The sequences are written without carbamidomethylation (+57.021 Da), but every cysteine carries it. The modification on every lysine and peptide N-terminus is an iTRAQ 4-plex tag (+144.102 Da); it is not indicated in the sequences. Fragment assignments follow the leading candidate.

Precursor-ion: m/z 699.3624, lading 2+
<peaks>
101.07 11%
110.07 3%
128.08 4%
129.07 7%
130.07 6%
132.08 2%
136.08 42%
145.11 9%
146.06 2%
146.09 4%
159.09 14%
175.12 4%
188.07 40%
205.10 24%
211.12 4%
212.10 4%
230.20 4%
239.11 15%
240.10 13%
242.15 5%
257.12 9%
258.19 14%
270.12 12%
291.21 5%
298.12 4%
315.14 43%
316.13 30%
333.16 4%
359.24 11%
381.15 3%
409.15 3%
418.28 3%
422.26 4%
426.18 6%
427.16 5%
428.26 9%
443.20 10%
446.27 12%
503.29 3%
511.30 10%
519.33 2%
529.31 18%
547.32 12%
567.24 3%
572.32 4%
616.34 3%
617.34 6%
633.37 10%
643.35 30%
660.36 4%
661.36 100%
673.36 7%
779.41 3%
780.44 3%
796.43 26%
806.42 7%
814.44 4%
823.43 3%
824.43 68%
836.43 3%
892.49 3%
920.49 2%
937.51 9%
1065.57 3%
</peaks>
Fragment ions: {"y1+ +W": 205.10, "y2+ +Q": 333.16, "b1+ +L": 258.19, "b2+ +T": 359.24, "b3+ +S": 446.27, "b4+ +T": 547.32, "b5+ +N": 661.36, "b6+ +Y": 824.43, "b7+ +I": 937.51, "b8+ +Q": 1065.57, "y2-H2O+": 315.14, "y2-NH3+": 316.13, "y3-H2O+": 443.20, "b3-H2O+": 428.26, "b4-H2O+": 529.31, "b5-H2O+": 643.35, "b6-H2O+": 806.42, "b7-NH3+": 920.49, "a1+": 230.20, "a3+": 418.28, "a4+": 519.33, "a5+": 633.37, "a6+": 796.43, "IQ internal": 242.15, "QQ internal": 257.12, "immonium Q": 101.07, "immonium Y": 136.08, "immonium W": 159.09, "tag ion": 145.11}
Possible sequences: {"LTSTNYIQQW": 0.99}
Mods: only the fixed ones
Chemical formula: C61[13C]3H96N15[15N]O19
Precursor mass error: -0.4 ppm
Matched intensity: 72%
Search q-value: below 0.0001
Protein match: Coiled coil domain containing 200 (Ccdc200, A0A1B0GSX1)
Position in protein: 163-172
Precursor neutral mass: 1396.710 Da
Order not shown by the fragments: none

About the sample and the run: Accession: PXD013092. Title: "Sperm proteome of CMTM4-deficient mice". The specimen is from Mus musculus. Conditions of this sample: material: sperm; itraq mix: Cmtm4 knockout and wild type. The protease used was trypsin. Instrument used: Q Exactive.